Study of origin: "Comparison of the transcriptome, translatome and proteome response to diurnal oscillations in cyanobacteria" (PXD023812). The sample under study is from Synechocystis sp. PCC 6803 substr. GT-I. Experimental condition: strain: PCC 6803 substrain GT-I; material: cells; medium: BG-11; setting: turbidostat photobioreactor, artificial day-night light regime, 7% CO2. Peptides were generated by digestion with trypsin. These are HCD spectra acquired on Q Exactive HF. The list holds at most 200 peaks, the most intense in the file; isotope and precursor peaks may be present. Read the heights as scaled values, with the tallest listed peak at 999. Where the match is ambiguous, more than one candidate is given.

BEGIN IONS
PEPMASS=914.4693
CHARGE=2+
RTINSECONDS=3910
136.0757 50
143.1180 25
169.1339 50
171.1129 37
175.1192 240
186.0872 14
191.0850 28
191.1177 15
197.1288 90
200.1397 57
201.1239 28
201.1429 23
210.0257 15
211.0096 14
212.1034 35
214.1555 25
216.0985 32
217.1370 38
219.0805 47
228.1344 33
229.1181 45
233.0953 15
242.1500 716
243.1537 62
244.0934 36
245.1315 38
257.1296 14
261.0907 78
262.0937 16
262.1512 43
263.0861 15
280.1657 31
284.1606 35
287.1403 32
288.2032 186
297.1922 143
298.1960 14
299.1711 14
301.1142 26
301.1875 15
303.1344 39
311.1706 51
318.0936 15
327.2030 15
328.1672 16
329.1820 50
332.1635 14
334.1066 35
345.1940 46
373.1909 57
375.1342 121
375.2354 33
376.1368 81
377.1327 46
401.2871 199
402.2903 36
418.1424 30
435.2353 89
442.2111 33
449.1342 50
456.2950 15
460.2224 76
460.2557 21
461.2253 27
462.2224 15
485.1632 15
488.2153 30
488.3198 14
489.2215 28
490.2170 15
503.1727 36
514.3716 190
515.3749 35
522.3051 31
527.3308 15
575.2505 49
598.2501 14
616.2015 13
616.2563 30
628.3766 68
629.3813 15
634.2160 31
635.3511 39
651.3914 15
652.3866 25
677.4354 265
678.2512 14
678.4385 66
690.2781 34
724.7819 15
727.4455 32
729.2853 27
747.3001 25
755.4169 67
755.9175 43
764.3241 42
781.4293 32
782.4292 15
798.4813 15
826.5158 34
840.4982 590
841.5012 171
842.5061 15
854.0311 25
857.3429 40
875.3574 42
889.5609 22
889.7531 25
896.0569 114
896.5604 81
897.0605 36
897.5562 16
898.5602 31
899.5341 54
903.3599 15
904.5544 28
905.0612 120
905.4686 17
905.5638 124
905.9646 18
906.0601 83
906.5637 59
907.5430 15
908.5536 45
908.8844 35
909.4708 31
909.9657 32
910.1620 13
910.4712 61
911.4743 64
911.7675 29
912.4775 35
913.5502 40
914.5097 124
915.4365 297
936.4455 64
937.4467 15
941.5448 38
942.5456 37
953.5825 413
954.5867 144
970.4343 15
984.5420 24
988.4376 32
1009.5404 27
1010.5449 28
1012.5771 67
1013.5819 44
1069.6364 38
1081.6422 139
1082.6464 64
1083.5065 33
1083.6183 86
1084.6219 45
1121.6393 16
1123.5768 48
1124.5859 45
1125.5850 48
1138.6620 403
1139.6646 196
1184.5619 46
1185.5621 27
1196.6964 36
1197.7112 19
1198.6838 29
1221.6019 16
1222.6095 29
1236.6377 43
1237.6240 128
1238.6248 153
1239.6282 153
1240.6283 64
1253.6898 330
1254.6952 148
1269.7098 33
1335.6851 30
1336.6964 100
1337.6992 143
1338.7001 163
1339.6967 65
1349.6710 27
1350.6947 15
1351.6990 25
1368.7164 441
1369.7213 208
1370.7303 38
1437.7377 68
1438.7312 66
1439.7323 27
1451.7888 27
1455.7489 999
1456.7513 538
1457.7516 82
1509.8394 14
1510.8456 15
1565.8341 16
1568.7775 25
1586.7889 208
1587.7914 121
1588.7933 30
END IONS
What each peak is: y1 at 175.1192; y2 at 288.2032; y3 at 401.2871; y4 at 514.3716; y5 at 677.4354; y6 at 840.4982; y7 at 953.5825; y8 at 1081.6422; y9 at 1138.6620; y10 at 1253.6898; y11 at 1368.7164; y12 at 1455.7489; y13 at 1586.7889; b3 at 242.1500; b4 at 373.1909; b5 at 460.2224; b6 at 575.2505; b7 at 690.2781; b8 at 747.3001; b9 at 875.3574; b10 at 988.4376; y9-17 at 1121.6393; y11-18 at 1350.6947; y11-17 at 1351.6990; y12-18 at 1437.7377; y13-18 at 1568.7775; b5-18 at 442.2111; b8-18 at 729.2853; b9-18 at 857.3429; b10-18 at 970.4343; a3 at 214.1555; a4 at 345.1940; precursor-18^2+ at 905.4686; internal-GL-28 at 143.1180; internal-GL at 171.1129; internal-GQ at 186.0872; internal-MS-28 at 191.0850; internal-LM-28 at 217.1370; internal-MS at 219.0805; internal-LM at 245.1315; internal-GQI at 299.1711; internal-DGQ at 301.1142; internal-SDD at 318.0936; internal-LMS at 332.1635; internal-MSD at 334.1066; internal-MSDD at 449.1342; Y immonium at 136.0757; b3 13C at 243.1537; y3 13C at 402.2903; b5 13C at 461.2253; y4 13C at 515.3749; y5 13C at 678.4385; y6 13C at 841.5012; y6 13C2 at 842.5061; precursor-18^2+ 13C at 905.9646; y7 13C at 954.5867; y8 13C at 1082.6464; y9 13C at 1139.6646; y10 13C at 1254.6952; y11 13C at 1369.7213; y11 13C2 at 1370.7303; y12-18 13C at 1438.7312; y12-18 13C2 at 1439.7323; y12 13C at 1456.7513; y12 13C2 at 1457.7516; y13 13C at 1587.7914; y13 13C2 at 1588.7933
Proposed peptide: AGLMSDDGQIYYLLLR 0.99
Chemical formula: C82H130N20O25S; Calculated mass: 1826.9237 Da; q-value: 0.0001; Source protein: peptidoglycan lytic exotransglycosylase (mltA, Q55666); Position in protein: 368-383; Observed mass: 1826.924 Da